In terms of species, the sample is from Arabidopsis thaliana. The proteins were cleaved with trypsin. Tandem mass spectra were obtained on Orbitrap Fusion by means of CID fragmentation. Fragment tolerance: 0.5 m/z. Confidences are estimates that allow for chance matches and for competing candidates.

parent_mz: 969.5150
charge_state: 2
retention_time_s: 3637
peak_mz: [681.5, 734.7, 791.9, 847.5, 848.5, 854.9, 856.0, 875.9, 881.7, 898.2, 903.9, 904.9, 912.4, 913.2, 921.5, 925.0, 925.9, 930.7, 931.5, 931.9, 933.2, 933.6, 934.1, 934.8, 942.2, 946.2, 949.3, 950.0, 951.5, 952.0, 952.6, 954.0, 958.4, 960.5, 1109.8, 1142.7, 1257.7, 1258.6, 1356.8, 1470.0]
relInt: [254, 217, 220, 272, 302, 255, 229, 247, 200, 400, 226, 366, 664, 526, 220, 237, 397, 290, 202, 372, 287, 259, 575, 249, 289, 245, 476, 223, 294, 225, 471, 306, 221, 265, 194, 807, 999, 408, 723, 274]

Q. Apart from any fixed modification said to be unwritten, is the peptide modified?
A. Yes. To be listed: carbamidomethylation on C15.

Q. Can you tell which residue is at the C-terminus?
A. Lysine, written K.

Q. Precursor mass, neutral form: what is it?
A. 1937.015 Da, where the mass equals 2 times (m/z − 1.00728).

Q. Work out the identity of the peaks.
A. 734.7: y6; 848.5: y7; 1142.7: y9; 1257.7: y10; 1356.8: y11; 1470.0: y12; 681.5: b6; 960.5: parent-H2O 2+; 1258.6: y10 iso1

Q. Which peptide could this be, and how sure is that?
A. VQQLLVDFFNGKELC(+57.02)K, 99%

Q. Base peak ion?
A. m/z: 1257.7 | Ion: y10 | Description: the last 10 residues (DFFNGKELCK), charge 1+

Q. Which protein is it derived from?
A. Heat shock 70 kDa protein 3 (HSP70-3, O65719), residues 352 to 367.